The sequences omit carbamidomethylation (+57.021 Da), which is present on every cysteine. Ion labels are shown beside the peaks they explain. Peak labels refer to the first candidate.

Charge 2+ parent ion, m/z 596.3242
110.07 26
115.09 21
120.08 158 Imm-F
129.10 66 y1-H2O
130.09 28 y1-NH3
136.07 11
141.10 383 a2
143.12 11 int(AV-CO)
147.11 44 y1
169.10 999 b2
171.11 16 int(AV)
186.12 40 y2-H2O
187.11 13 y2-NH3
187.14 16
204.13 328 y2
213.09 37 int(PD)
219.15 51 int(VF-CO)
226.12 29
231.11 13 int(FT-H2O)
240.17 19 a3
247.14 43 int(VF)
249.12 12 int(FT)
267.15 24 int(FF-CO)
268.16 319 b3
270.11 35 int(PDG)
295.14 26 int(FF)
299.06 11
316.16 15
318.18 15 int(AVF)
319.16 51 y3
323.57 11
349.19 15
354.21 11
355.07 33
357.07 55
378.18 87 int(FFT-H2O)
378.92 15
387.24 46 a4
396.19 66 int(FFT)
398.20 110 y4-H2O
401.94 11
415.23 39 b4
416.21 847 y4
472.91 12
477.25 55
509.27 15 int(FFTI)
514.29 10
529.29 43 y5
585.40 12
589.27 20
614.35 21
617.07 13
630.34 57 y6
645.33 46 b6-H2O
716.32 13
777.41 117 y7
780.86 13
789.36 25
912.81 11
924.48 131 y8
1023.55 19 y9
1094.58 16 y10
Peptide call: PAVFFTIPDGK (confidence 0.99)
Modifications: none; Elemental formula: C58H86N12O15; Cleavages seen: 10 of 10; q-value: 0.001; From protein: glutamate--tRNA ligase (DASC09_063410, A0AAV5QWR7); Residues: 699-709; Observed mass: 1190.634 Da; Order not shown by the fragments: none

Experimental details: Sample origin: Saccharomycopsis capsularis. Conditions of this sample: strain: NRRL Y-17639; genotype: tRNA-Leu(CAG) deletion; material: cells; treatment: sporulation condition; medium: YM agar; time: 24 days at 25 °C. Proteolysis was carried out with trypsin. Acquisition was done on Q Exactive. Where isotope peaks gave a fragment's charge, it was converted to its singly charged m/z.